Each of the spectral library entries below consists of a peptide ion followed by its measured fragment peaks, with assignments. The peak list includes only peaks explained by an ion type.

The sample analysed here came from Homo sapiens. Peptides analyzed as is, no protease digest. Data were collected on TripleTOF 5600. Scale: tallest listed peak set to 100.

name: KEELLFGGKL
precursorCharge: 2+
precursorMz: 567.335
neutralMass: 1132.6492
mass_to_charge: [258.143, 317.215, 369.180, 372.180, 374.241, 387.191, 521.309, 558.316, 558.826, 596.335, 613.366, 634.396, 760.417, 817.440, 874.469, 876.520, 987.556, 1005.550, 1133.654]
height: [1, 4, 5, 2, 2, 3, 4, 3, 7, 2, 2, 2, 3, 3, 9, 4, 3, 4, 100]
annotation: ["b2", "y3", "b3-H2O", "internal EEL", "y4", "b3", "y5", "prec-H2O^2", "prec-NH3^2", "b5-NH3", "b5", "y6", "b6", "b7", "b8", "y8", "y9-H2O", "y9", "prec"]
Confidence: 0.99

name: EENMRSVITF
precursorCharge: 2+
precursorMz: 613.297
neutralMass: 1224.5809
mass_to_charge: [166.088, 231.102, 267.135, 642.274, 729.295, 747.308, 828.359, 846.375, 941.443, 959.458, 967.491, 1060.503]
height: [41, 12, 78, 13, 19, 10, 19, 67, 51, 100, 22, 18]
annotation: ["y1", "a2", "y2", "b5-H2O", "b6-H2O", "b6", "b7-H2O", "b7", "b8-H2O", "b8", "y8", "b9"]
Confidence: 0.98